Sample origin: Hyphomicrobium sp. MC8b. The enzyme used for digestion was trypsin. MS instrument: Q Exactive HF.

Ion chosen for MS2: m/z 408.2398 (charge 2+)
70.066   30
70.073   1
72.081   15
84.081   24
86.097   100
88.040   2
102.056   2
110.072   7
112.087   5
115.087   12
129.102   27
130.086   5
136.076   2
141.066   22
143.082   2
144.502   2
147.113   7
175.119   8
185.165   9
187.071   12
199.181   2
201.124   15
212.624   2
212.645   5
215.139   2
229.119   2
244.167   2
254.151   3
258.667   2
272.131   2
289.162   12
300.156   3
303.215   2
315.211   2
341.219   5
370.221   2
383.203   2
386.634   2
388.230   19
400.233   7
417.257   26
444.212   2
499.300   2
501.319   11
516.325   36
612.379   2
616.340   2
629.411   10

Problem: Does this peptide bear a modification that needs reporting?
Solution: Modifications to report: none.

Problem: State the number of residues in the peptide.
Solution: 7 amino acid residues.

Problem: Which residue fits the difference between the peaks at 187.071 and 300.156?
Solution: The gap comes to 113.085. The residue that fits is leucine or isoleucine (L/I), residue mass 113.084.

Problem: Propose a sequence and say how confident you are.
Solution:
- ADLVNRK [very high]

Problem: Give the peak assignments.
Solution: 86.097 is imm L/I, 516.325 is y4, 129.102 is y1-18, 417.257 is y3, 84.081 is imm K-17, 201.124 is int(DL-28), 72.081 is imm V, 187.071 is b2, 629.411 is y5, 147.113 is y1, 400.233 is y3-17, 112.087 is imm R-17, 130.086 is y1-17, 300.156 is b3, 229.119 is int(DL), 315.211 is y5^2, 499.300 is y4-17, 303.215 is y2, 88.040 is imm D, 258.667 is y4^2, 612.379 is y5-17, 370.221 is int(VNR)